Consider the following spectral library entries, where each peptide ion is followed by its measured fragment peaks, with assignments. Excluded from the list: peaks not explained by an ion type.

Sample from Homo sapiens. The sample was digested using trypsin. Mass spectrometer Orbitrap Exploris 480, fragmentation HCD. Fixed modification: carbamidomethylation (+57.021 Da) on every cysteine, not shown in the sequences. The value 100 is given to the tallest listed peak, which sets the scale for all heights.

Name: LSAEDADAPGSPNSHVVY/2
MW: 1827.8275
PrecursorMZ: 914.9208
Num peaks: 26
110.072 9 imm. H
136.076 7 imm. Y
173.129 11 a(2)
183.113 22 b(2)-H2O
201.088 12 internal AE
201.125 11 b(2)
254.151 20 b(3)-H2O
302.100 7 internal DAD
316.113 17 internal AED
401.202 9 b(4)
403.148 12 internal SAED
431.145 7 internal EDAD
517.275 8 y(4)
535.265 14 internal PNSHV
634.333 9 internal PNSHVV
684.278 11 b(7)-H2O
702.294 10 b(7)
773.323 8 b(8)
815.404 24 y(7)
959.459 12 y(9)
1038.484 7 y(10)-H2O
1056.514 100 y(10)
1127.551 17 y(11)
1242.589 16 y(12)
1313.616 9 y(13)
1428.648 10 y(14)
Conf.: 99%

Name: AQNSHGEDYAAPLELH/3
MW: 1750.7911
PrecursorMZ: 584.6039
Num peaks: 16
110.071 39 imm. H
136.075 100 imm. Y
156.076 56 y(1)
183.076 13 b(2)-NH3
211.144 13 internal PL
269.161 31 y(2)
304.674 47 y(5)++
340.187 33 y(6)++
398.205 19 y(3)
453.270 14 internal PLEL
511.293 20 y(4)
608.341 48 y(5)
679.382 13 y(6)
839.328 39 b(8)
1002.386 20 b(9)
1073.422 22 b(10)
Conf.: 99%

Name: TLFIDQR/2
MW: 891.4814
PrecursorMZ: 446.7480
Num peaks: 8
120.081 26 imm. F
175.120 15 y(1)
187.144 100 a(2)
215.139 16 b(2)
303.178 58 y(2)
418.206 7 y(3)
531.287 14 y(4)
678.358 41 y(5)
Conf.: 98%

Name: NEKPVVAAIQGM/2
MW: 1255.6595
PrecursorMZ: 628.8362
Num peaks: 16
150.058 47 y(1)
207.078 24 y(2)
242.150 32 internal VAA
296.193 12 internal PVV
317.126 46 y(3)-H2O
325.184 19 b(6)-H2O++
335.136 20 y(3)
367.230 10 internal PVVA
369.708 24 b(7)++
405.229 17 b(8)++
438.270 34 internal PVVAA
568.304 14 b(5)
667.374 21 b(6)
738.409 38 b(7)
809.448 100 b(8)
922.527 18 b(9)
Conf.: 99%

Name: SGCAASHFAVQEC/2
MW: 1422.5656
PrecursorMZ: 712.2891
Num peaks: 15
110.072 10 imm. H
133.043 44 imm. C(cam)
179.049 100 y(1)
290.080 72 y(2)-H2O
305.094 13 b(3)
308.092 14 y(2)
327.130 21 b(7)-H2O++
418.140 23 y(3)-H2O
443.201 9 internal ASHF
653.250 11 b(7)-H2O
671.256 14 b(7)
790.334 13 a(8)
818.325 37 b(8)
889.364 71 b(9)
1116.490 23 b(11)
Conf.: 99%